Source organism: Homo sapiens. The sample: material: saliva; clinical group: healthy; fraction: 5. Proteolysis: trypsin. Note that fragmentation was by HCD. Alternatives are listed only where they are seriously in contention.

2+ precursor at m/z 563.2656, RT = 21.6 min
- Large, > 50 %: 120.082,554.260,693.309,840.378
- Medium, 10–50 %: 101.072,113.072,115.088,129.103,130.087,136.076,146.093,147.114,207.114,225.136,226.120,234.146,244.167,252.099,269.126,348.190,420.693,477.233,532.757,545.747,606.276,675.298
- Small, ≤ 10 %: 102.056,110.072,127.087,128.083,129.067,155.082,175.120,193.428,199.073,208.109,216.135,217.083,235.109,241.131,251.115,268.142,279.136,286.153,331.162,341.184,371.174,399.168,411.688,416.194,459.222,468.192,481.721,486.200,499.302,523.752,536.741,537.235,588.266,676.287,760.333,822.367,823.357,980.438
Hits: {"QR[Deamidated]FSEENSK": 0.99}
Chemical formula: C46H72N14O19
Mass error: +6.1 ppm
Explained intensity: 67%
Cleavages seen: 7 of 8
Neutral mass: 1124.517 Da
Assignments: 101.072 = a(1) | 102.056 = imm E | 120.082 = imm F | 129.103 = y(1)-H2O | 130.087 = y(1)-NH3 | 147.114 = y(1) | 199.073 = int(SE-H2O) | 207.114 = int(FS-CO) | 216.135 = y(2)-H2O | 217.083 = int(SE) | 234.146 = y(2) | 235.109 = int(FS) | 268.142 = b(2)-H2O | 269.126 = b(2)-NH3 | 286.153 = b(2) | 331.162 = y(3)-NH3 | 348.190 = y(3) | 411.688 = y(7)-H2O^2 | 416.194 = b(3)-NH3 | 420.693 = y(7)^2 | 459.222 = y(4)-H2O | 477.233 = y(4) | 554.260 = p-H2O^2 | 588.266 = y(5)-H2O | 606.276 = y(5) | 675.298 = y(6)-H2O | 676.287 = y(6)-NH3 | 693.309 = y(6) | 760.333 = b(6)-H2O | 822.367 = y(7)-H2O | 823.357 = y(7)-NH3 | 840.378 = y(7) | 980.438 = y(8)-NH3